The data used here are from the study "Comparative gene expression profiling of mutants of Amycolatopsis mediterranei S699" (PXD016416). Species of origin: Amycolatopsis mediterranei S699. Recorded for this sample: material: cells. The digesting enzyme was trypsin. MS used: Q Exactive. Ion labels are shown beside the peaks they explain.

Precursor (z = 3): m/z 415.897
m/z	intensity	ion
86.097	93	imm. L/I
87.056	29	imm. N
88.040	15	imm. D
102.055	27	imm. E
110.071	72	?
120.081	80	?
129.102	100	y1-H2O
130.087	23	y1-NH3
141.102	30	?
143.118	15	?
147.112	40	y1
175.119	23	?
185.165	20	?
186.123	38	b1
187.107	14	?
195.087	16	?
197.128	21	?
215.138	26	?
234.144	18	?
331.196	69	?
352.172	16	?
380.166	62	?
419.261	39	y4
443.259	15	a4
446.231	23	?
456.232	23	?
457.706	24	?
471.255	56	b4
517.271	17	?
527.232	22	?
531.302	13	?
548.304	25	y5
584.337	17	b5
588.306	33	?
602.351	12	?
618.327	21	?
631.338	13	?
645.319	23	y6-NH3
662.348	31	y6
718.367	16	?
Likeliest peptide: [+57.0215]-KVDALNESGKK
Chance of being right: 0.65
Not ruled out: K[+57.0215]VDALNESGKK (prob. 0.15); KVD[+57.0215]ALNESGKK (prob. 0.05)
The fragments leave the site open.
Taxon: Amycolatopsis mediterranei